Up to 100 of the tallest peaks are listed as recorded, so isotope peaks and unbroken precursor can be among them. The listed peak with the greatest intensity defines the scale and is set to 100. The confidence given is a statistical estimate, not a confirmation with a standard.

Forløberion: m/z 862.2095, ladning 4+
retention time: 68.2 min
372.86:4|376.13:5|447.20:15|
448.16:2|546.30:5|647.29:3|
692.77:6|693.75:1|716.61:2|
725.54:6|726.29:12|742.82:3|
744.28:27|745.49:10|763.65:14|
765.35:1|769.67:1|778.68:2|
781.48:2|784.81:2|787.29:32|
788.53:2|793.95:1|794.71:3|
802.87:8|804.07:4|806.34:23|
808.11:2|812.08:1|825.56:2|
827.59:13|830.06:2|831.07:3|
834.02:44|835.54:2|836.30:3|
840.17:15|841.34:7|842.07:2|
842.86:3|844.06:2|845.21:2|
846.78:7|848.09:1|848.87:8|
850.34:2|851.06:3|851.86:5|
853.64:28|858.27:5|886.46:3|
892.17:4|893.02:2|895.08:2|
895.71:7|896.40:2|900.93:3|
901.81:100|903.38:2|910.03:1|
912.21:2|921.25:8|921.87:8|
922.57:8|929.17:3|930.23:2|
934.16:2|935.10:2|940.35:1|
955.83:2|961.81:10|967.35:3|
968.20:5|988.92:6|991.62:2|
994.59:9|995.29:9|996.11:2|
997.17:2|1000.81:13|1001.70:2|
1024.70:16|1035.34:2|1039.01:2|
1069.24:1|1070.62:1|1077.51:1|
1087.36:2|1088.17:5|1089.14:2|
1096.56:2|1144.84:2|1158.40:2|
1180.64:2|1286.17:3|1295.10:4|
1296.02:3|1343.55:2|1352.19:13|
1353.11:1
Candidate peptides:
* [TMT6plex]-IFYASGLDSHYQTEPHVLAGTANPTVAK[TMT6plex], 99%
Modifications: a TMT 6/10/11-plex tag on the N-terminus and a TMT 6/10/11-plex tag on K28
Elemental formula: C151[13C]8H243N37[15N]2O46
Calculated mass: 3444.8083 Da
Mass error: +0.2 ppm
Intensity explained: 47%
Bonds covered: 9 of 27
Taxon: Mus musculus
Precursor neutral mass: 3444.809 Da
Stretches of unproven order: I1-E14, P15-V17, G20-N23
What each peak is:
- b23+++, 901.81
- b21-H2O+++, 834.02
- b19+++, 787.29
- y5, 744.28
- b20+++ or b12++, 806.34
- y2, 447.20
- b18+++, 763.65
- b26+++, 1000.81
- b14++, 921.87
- y14++, 802.87
- y3, 546.30
- y1, 376.13
- b17++, 1088.17
- y4, 647.29
- y2 isotope, 448.16

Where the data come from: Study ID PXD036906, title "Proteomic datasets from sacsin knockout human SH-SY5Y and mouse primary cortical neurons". Origin (species): Mus musculus. Digestion of the proteins employed trypsin. Fragmented by CID. Fragment masses are of low resolution, good to about 0.5 m/z.